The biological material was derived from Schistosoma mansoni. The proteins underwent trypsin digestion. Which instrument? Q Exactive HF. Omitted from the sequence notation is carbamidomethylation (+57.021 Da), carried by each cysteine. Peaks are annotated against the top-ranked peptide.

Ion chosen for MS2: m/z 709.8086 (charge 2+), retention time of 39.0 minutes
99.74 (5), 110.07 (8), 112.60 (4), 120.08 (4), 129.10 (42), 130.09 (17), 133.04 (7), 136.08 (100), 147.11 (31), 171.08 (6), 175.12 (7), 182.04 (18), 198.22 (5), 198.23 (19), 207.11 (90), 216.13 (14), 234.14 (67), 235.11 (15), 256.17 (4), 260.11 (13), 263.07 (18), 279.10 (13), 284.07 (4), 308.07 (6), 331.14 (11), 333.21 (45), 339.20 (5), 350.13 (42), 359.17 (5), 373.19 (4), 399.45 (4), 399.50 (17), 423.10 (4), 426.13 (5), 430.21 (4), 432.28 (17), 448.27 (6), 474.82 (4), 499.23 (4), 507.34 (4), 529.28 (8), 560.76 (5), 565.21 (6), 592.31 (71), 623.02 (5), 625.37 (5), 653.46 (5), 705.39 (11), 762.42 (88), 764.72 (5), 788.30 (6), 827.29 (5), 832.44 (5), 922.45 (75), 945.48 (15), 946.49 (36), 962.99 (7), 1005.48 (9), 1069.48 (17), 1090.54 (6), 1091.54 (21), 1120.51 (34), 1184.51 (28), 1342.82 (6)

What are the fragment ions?
| m/z | ion |
|---|---|
| 147.11 | y1 +K |
| 234.14 | y2 +S |
| 333.21 | y3 +V |
| 432.28 | y4 +V |
| 592.31 | y5 +C |
| 705.39 | y6 +I |
| 762.42 | y7 +G |
| 922.45 | y8 +C |
| 1069.48 | y9 +M(+15.99) |
| 1184.51 | y10 +D |
| 235.11 | b2 +AY |
| 350.13 | b3 +D |
| 129.10 | y1-H2O |
| 130.09 | y1-NH3 |
| 216.13 | y2-H2O |
| 1005.48 | y9-CH4SO |
| 1120.51 | y10-CH4SO |
| 207.11 | a2 |
| 260.11 | int(CV) |
| 263.07 | int(DM(+15.99)) |
| 279.10 | int(YD) |
| 308.07 | int(M(+15.99)C) |
| 331.14 | int(CGI) |
| 359.17 | int(CVV) |
| 373.19 | int(ICV) |
| 423.10 | int(DM(+15.99)C) |
| 426.13 | int(YDM(+15.99)) |
| 430.21 | int(GICV) |
| 133.04 | C(cam) immonium |
| 136.08 | Y immonium |

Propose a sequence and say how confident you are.
AYDM(+15.99)CGICVVSK
Chance of being right: 99%

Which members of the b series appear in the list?
b2 and b3.

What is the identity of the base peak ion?
The identity of the m/z 136.08 peak is Y immonium: the immonium ion of tyrosine.